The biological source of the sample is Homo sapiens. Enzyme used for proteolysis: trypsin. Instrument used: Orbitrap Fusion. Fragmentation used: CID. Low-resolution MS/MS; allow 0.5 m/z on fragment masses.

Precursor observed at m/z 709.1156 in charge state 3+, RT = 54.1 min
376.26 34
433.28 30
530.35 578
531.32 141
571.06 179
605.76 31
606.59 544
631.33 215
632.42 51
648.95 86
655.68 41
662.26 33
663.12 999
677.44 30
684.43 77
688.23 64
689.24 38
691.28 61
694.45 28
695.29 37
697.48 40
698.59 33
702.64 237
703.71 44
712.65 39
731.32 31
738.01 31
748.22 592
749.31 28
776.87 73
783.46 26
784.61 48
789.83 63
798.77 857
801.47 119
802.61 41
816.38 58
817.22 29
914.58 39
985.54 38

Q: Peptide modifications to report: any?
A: Yes. Present: a TMT 6/10/11-plex tag on the N-terminus, a TMT 6/10/11-plex tag on K1, acetylation on K7 and a TMT 6/10/11-plex tag on K15.

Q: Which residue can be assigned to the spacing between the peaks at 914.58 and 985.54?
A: The observed gap, 70.96, agrees with the residue mass of alanine (A), 71.04.

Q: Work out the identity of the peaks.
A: 376.26 y1 +K(tmt) | 433.28 y2 +G | 530.35 y3 +P | 631.33 y4 +T | 801.47 y6 +VA | 914.58 y7 +L | 985.54 y8 +A | 571.06 b7++ | 606.59 b8++ +A | 663.12 b9++ +L | 712.65 b10++ +V | 748.22 b11++ +A | 798.77 b12++ +T | 684.43 y5-H2O | 783.46 y6-H2O | 531.32 y3 isotope | 632.42 y4 isotope | 802.61 y6 isotope

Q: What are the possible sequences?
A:
  (tmt)-K(tmt)GATPGK(ac)ALVATPGK(tmt)	near certain, 99%

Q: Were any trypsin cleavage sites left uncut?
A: 1 (after K1).

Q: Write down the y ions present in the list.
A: y1, y2, y3, y4, y6, y7 and y8.

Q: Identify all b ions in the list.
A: b7, b8, b9, b10, b11 and b12.

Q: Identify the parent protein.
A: Nucleolin (NCL, P19338), residues 110 to 124.